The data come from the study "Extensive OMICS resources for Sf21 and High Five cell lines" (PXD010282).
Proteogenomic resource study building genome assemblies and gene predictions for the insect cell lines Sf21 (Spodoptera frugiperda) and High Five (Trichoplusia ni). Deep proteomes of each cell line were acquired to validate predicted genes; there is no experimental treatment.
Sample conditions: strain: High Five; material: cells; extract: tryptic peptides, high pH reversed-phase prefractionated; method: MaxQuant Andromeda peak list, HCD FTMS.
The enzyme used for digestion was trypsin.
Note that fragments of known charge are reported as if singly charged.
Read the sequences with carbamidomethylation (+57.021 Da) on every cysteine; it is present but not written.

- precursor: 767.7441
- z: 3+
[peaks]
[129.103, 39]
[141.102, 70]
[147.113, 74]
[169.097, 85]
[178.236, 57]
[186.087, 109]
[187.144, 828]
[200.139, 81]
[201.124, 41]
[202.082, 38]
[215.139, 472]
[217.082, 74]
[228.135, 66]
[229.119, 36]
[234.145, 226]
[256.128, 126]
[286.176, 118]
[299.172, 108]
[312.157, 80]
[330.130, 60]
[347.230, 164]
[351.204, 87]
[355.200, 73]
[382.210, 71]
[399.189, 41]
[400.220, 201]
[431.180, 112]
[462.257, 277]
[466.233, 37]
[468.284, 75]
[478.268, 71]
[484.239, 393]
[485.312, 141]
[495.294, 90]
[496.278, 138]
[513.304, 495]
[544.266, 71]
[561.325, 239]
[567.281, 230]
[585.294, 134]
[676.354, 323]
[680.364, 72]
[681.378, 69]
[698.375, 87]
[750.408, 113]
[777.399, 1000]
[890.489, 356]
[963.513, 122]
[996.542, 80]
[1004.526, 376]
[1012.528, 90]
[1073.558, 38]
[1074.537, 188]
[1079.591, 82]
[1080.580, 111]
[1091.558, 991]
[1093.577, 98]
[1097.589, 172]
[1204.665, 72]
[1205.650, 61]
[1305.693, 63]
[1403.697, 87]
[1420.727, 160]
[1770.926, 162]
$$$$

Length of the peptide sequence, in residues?
The peptide has 22 residues.

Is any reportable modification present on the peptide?
No modification to report.

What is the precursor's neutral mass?
2300.210 Da, from (m/z − 1.00728) × 3.

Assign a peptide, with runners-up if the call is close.
1. TLANLPASLDTLSNLTDVDLSK (prob. 99%)

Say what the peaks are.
{"777.399": "y(7)", "1091.558": "y(10)", "187.144": "a(2)", "513.304": "b(5)", "215.139": "b(2)", "484.239": "int. PASLD", "1004.526": "y(9)", "890.489": "y(8)", "676.354": "y(6)", "462.257": "y(4)", "561.325": "y(5)", "234.145": "y(2)", "400.220": "b(4)", "1074.537": "y(10)-NH3", "1097.589": "b(11)", "347.230": "y(3)", "1770.926": "y(17)-H2O", "1420.727": "y(13)", "485.312": "a(5)", "496.278": "b(5)-NH3", "256.128": "int. PAS", "286.176": "b(3)", "750.408": "b(8)-H2O", "431.180": "int. TDVD", "186.087": "int. AN", "299.172": "int. LAN", "495.294": "b(5)-H2O", "1403.697": "y(13)-NH3", "169.097": "int. PA", "200.139": "int. NL-CO", "996.542": "b(10)", "147.113": "y(1)", "217.082": "int. DT", "382.210": "b(4)-H2O", "141.102": "int. PA-CO", "228.135": "int. NL", "1305.693": "y(12)", "330.130": "int. DVD", "201.124": "int. SL", "129.103": "y(1)-H2O", "1073.558": "y(10)-H2O", "202.082": "int. SN", "229.119": "int. LD"}

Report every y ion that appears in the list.
y1, y2, y3, y4, y5, y6, y7, y8, y9, y10, y12 and y13.